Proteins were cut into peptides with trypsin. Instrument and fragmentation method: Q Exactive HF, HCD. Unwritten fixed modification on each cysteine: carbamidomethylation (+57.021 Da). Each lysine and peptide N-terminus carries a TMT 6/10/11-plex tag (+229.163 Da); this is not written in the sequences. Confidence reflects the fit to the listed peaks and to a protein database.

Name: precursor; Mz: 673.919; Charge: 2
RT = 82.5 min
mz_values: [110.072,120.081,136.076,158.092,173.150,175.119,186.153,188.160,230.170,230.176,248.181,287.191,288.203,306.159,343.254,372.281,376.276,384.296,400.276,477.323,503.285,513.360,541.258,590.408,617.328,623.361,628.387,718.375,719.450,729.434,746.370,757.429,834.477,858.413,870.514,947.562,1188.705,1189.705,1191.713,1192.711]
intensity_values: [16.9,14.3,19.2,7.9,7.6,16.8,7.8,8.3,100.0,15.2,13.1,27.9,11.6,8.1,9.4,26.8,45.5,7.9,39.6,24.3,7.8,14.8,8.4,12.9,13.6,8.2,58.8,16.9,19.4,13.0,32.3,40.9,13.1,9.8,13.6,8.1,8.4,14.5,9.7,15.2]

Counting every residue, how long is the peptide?
Length: 8 residues.

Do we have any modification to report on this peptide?
No reportable modification.

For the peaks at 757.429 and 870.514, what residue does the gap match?
The spacing of 113.085 matches leucine or isoleucine (L/I), whose residue mass is 113.084.

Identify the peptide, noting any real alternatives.
- GLIDEITK - 99%

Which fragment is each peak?
230.170 [intact tag], 287.191 [b1], 372.281 [a2], 376.276 [y1], 400.276 [b2], 477.323 [y2], 513.360 [b3], 590.408 [y3], 628.387 [b4], 719.450 [y4], 729.434 [a5], 757.429 [b5], 834.477 [y5], 870.514 [b6], 947.562 [y6]

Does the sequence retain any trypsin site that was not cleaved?
No.

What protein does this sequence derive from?
N-myc-interactor (NMI, Q13287), residues 28 to 35.